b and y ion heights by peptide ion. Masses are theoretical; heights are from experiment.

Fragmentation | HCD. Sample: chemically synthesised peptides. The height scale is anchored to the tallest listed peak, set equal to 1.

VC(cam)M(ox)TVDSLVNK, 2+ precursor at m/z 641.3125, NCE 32
ion 147.11: 0.200 = y1
ion 260.11: 1.000 = b2
ion 261.16: 0.970 = y2
ion 360.22: 0.420 = y3
ion 407.14: 0.170 = b3
ion 473.31: 0.150 = y4
ion 508.19: 0.150 = b4
ion 511.76: 0.050 = y9++
ion 560.34: 0.410 = y5
ion 591.78: 0.800 = y10++
ion 607.26: 0.050 = b5
ion 675.37: 0.730 = y6
ion 722.28: 0.040 = b6
ion 774.44: 0.450 = y7
ion 809.32: 0.020 = b7
ion 875.48: 0.880 = y8
ion 922.40: 0.050 = b8
ion 1021.47: 0.020 = b9
ion 1022.52: 0.660 = y9
ion 1182.55: 0.070 = y10

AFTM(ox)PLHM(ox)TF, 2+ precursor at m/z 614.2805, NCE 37
ion 166.09: 0.340 = y1
ion 219.11: 1.000 = b2
ion 267.13: 0.220 = y2
ion 320.16: 0.550 = b3
ion 381.19: 0.040 = y6++
ion 414.17: 0.180 = y3
ion 551.23: 0.820 = y4
ion 664.31: 0.100 = y5
ion 761.37: 0.990 = y6
ion 814.39: 0.040 = b7
ion 908.40: 0.080 = y7
ion 1009.45: 0.090 = y8

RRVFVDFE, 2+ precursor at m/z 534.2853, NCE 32
ion 148.06: 0.030 = y1
ion 280.18: 0.020 = b4++
ion 295.13: 0.040 = y2
ion 329.71: 0.020 = b5++
ion 387.22: 1.000 = b6++
ion 460.76: 0.040 = b7++

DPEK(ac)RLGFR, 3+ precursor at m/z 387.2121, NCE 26
ion 175.12: 0.036 = y1
ion 213.09: 0.036 = b2
ion 322.19: 0.024 = y2
ion 324.70: 0.095 = y5++
ion 379.21: 0.131 = y3
ion 409.75: 0.667 = y6++
ion 474.27: 1.000 = y7++
ion 492.29: 0.071 = y4
ion 522.80: 0.322 = y8++

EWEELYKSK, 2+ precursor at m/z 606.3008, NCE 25
ion 147.11: 0.210 = y1
ion 234.14: 0.550 = y2
ion 316.13: 0.420 = b2
ion 362.24: 0.450 = y3
ion 384.22: 0.030 = y6++
ion 445.17: 0.130 = b3
ion 448.74: 0.180 = y7++
ion 525.30: 0.770 = y4
ion 541.78: 0.500 = y8++
ion 574.21: 0.110 = b4
ion 638.39: 0.600 = y5
ion 687.30: 0.080 = b5
ion 767.43: 0.690 = y6
ion 850.36: 0.040 = b6
ion 896.47: 1.000 = y7
ion 978.46: 0.010 = b7
ion 1065.49: 0.080 = b8
ion 1082.55: 0.030 = y8

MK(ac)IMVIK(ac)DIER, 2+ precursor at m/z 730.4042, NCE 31
ion 175.12: 0.070 = y1
ion 302.15: 0.910 = b2
ion 304.16: 0.030 = y2
ion 415.24: 0.430 = b3
ion 417.25: 0.090 = y3
ion 532.27: 0.120 = y4
ion 546.28: 0.080 = b4
ion 645.35: 0.040 = b5
ion 664.88: 0.020 = y10++
ion 702.38: 0.210 = y5
ion 758.43: 0.010 = b6
ion 815.46: 0.450 = y6
ion 914.53: 0.420 = y7
ion 1045.57: 0.980 = y8
ion 1158.66: 1.000 = y9
ion 1328.76: 0.030 = y10

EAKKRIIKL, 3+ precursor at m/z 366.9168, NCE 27
ion 132.10: 0.160 = y1
ion 260.20: 0.040 = y2
ion 321.74: 0.020 = y5++
ion 385.78: 0.070 = y6++
ion 420.28: 0.050 = b7++
ion 449.83: 0.110 = y7++
ion 484.32: 1.000 = b8++
ion 486.36: 0.010 = y4
ion 770.56: 0.010 = y6
ion 839.55: 0.030 = b7

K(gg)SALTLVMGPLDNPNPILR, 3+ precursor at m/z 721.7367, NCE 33
ion 175.12: 0.130 = y1
ion 288.20: 0.080 = y2
ion 330.18: 0.020 = b2
ion 355.22: 0.090 = y6++
ion 364.72: 0.030 = b6++
ion 401.21: 0.040 = b3
ion 401.29: 0.020 = y3
ion 412.24: 0.010 = y7++
ion 414.25: 0.050 = b7++
ion 469.76: 0.010 = y8++
ion 498.34: 0.320 = y4
ion 508.28: 0.020 = b9++
ion 514.30: 0.060 = b4
ion 526.30: 0.010 = y9++
ion 574.82: 0.300 = y10++
ion 603.34: 0.100 = y11++
ion 612.38: 0.100 = y5
ion 615.35: 0.130 = b5
ion 668.86: 0.030 = y12++
ion 709.44: 1.000 = y6
ion 718.39: 0.020 = y13++
ion 728.43: 0.490 = b6
ion 823.48: 0.470 = y7
ion 827.50: 0.420 = b7
ion 917.52: 0.030 = y17++
ion 938.51: 0.490 = y8
ion 958.54: 0.140 = b8
ion 1015.56: 0.200 = b9
ion 1051.59: 0.130 = y9
ion 1148.64: 0.280 = y10
ion 1205.66: 0.260 = y11
ion 1336.70: 0.100 = y12
ion 1454.77: 0.020 = b13

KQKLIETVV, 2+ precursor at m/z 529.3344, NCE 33
ion 118.09: 0.480 = y1
ion 217.15: 0.630 = y2
ion 257.16: 0.140 = b2
ion 318.20: 0.040 = y3
ion 370.74: 0.080 = b6++
ion 385.26: 0.150 = b3
ion 421.26: 0.390 = b7++
ion 470.79: 0.260 = b8++
ion 498.34: 0.350 = b4
ion 611.42: 0.500 = b5
ion 740.47: 0.560 = b6
ion 801.51: 0.080 = y7
ion 841.51: 1.000 = b7
ion 940.58: 0.300 = b8

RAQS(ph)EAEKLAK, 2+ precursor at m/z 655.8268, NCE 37
ion 147.11: 0.560 = y1
ion 218.15: 1.000 = y2
ion 228.15: 0.160 = b2
ion 331.23: 0.430 = y3
ion 356.20: 0.140 = b3
ion 459.33: 0.220 = y4
ion 547.26: 0.140 = b9++
ion 723.28: 0.130 = b6
ion 852.32: 0.410 = b7
ion 980.42: 0.180 = b8

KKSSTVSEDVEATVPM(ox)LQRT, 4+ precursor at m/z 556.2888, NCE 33
ion 120.07: 0.160 = y1
ion 129.10: 0.340 = b2++
ion 216.13: 0.020 = b4++
ion 257.20: 0.020 = b2
ion 276.17: 0.050 = y2
ion 316.19: 0.020 = b6++
ion 381.20: 1.000 = y6++
ion 404.23: 0.080 = y3
ion 424.23: 0.010 = b8++
ion 430.74: 0.020 = y7++
ion 481.74: 0.120 = b9++
ion 517.31: 0.190 = y4
ion 531.28: 0.080 = b10++
ion 532.31: 0.030 = b5
ion 595.80: 0.160 = b11++
ion 664.34: 0.110 = y5
ion 681.84: 0.110 = b13++
ion 718.41: 0.020 = b7
ion 731.38: 0.030 = b14++
ion 761.40: 0.450 = y6
ion 847.45: 0.020 = b8
ion 860.47: 0.020 = y7
ion 962.48: 0.040 = b9
ion 1061.55: 0.020 = b10

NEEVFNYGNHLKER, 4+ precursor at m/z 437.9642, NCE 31
ion 175.12: 0.355 = y1
ion 244.09: 0.645 = b2
ion 304.16: 0.167 = y2
ion 339.51: 0.022 = y8+++
ion 341.70: 0.333 = y5++
ion 373.14: 0.855 = b3
ion 398.72: 0.211 = y6++
ion 427.24: 1.000 = y7++
ion 432.26: 0.422 = y3
ion 472.20: 0.400 = b4
ion 508.77: 0.844 = y8++
ion 545.34: 0.400 = y4
ion 565.79: 0.389 = y9++
ion 619.27: 0.022 = b5
ion 639.32: 0.133 = y10++
ion 682.40: 0.156 = y5
ion 796.44: 0.033 = y6
ion 853.46: 0.133 = y7

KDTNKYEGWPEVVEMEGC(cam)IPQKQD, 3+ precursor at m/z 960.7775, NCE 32
ion 244.13: 0.060 = b2
ion 262.10: 0.110 = y2
ion 390.20: 0.330 = y3
ion 459.22: 0.040 = b4
ion 561.76: 0.060 = b9++
ion 587.31: 0.090 = b5
ion 615.31: 1.000 = y5
ion 674.81: 0.160 = b11++
ion 724.35: 0.170 = b12++
ion 728.39: 0.060 = y6
ion 773.88: 0.060 = b13++
ion 838.40: 0.120 = b14++
ion 879.42: 0.080 = b7
ion 903.92: 0.050 = b15++
ion 945.45: 0.120 = y8
ion 1074.49: 0.070 = y9
ion 1122.52: 0.300 = b9

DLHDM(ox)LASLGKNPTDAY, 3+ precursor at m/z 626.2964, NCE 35
ion 182.08: 1.000 = y1
ion 229.12: 0.090 = b2
ion 253.12: 0.130 = y2
ion 314.62: 0.040 = b5++
ion 366.18: 0.170 = b3
ion 406.68: 0.020 = b7++
ion 450.20: 0.020 = b8++
ion 481.20: 0.130 = b4
ion 566.25: 0.120 = y5
ion 628.24: 0.290 = b5
ion 656.32: 0.050 = b12++
ion 680.29: 0.020 = y6
ion 741.32: 0.210 = b6
ion 812.36: 0.120 = b7
ion 865.41: 0.130 = y8
ion 899.39: 0.080 = b8
ion 1012.48: 0.020 = b9
ion 1065.52: 0.040 = y10
ion 1069.50: 0.040 = b10
ion 1197.59: 0.010 = b11